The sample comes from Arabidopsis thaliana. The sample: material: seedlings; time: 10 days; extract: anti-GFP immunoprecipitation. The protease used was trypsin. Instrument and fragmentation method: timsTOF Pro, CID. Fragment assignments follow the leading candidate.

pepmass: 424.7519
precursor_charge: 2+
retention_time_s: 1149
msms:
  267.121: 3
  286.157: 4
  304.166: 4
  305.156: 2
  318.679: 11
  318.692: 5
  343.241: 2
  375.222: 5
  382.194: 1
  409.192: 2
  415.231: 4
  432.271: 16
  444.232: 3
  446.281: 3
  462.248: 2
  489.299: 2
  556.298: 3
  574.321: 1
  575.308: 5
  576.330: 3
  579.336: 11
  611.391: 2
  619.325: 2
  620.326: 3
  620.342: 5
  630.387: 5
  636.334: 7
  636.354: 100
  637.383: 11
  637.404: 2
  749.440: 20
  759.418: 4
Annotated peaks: 304.166 y2, 579.336 y4, 636.354 y5, 318.679 y5++, 749.440 y6, 375.222 y6++, 286.157 y2-H2O, 415.231 y3-NH3, 619.325 y5-NH3, 446.281 int LGFK
Interpretation: VLGFKER [95%]
Modified residues: none | Monoisotopic mass: 847.4916 Da | Neutral mass: 847.489 Da